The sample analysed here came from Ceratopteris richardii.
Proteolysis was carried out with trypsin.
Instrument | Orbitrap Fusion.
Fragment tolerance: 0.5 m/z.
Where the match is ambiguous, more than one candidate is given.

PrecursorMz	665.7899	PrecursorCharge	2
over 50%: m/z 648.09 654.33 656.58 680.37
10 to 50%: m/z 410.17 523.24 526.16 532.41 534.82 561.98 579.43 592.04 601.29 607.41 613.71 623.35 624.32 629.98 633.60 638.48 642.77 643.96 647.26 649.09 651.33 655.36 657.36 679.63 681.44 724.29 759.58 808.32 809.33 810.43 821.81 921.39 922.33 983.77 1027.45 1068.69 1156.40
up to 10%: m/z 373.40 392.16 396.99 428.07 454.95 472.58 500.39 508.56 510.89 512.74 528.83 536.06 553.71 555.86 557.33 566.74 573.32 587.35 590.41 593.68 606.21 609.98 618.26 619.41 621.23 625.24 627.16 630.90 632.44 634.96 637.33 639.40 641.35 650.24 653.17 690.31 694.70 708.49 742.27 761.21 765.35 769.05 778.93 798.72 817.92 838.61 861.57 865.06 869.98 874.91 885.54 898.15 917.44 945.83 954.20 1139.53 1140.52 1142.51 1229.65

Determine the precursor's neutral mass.
1329.565 Da, calculated as (m/z − 1.00728) × 2.

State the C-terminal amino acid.
R, arginine.

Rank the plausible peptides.
DFM[+15.9949]IQGGDFER
Probability: 99%
Lower-ranked matches: n/a

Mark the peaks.
mz,ion
392.16,b3-18
410.17,b3
523.24,b4
534.82,y9^2
606.21,y5-17
623.35,y5
651.33,b5
656.58,precursor-18^2
680.37,y6
681.44,y6 iso1
690.31,b6-18
765.35,b7
808.32,y7
809.33,y7 iso1
921.39,y8
922.33,y8 iso1
1027.45,b9
1139.53,b10-17
1156.40,b10

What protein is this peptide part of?
Peptidyl-prolyl cis-trans isomerase (KP509_24G043400, A0A8T2RW03), residues 159 to 169; the same sequence is also encoded elsewhere (other genes: 1).

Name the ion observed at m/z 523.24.
m/z 523.24: b4, the first 4 residues (DFMI), charge 1+.